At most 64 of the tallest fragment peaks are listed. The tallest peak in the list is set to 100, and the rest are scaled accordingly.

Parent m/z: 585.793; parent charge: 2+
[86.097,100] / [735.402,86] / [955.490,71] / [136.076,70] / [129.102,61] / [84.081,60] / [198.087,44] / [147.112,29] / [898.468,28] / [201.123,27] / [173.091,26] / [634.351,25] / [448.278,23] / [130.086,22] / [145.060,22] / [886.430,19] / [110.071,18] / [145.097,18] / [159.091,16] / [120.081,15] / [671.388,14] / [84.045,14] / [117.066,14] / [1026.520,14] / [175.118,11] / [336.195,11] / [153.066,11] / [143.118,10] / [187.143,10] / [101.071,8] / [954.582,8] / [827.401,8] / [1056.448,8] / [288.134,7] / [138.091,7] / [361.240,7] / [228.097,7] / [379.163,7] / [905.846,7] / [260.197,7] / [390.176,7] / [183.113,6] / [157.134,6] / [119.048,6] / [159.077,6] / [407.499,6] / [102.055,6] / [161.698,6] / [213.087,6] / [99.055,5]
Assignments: 147.11 = y1, 260.20 = y2, 361.24 = y3, 448.28 = y4, 634.35 = y5, 735.40 = y6, 898.47 = y7, 955.49 = y8, 1026.52 = y9, 145.06 = b2, 129.10 = y1-H2O, 130.09 = y1-NH3, 198.09 = b3-H2O, 117.07 = a2, 159.08 = int(SA), 288.13 = int(TW), 379.16 = int(SAGY), 84.08 = Imm-K-NH3, 86.10 = Imm-L/I, 136.08 = Imm-Y, 159.09 = Imm-W
Candidate: GSAGYTWSTLK
Match confidence: 0.99
PTMs: none
Elemental formula: C53H79N13O17
Calculated monoisotopic mass: 1169.5717 Da
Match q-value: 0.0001
Observed mass: 1169.571 Da
Residues whose order the peaks leave open: G1-S2

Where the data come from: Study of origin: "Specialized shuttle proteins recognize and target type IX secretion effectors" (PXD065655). Taxon: Flavobacterium johnsoniae. Conditions of this sample: strain: CJ1827 (streptomycin-resistant derivative of ATCC 17061); material: cell lysate; medium: Casitone Yeast Extract (CYE); extract: anti-GFP co-immunoprecipitation after DSSO cross-linking. Digestion enzyme: trypsin. Spectra from Q Exactive Plus. Charge deconvolution was applied to those fragments whose charge was readable.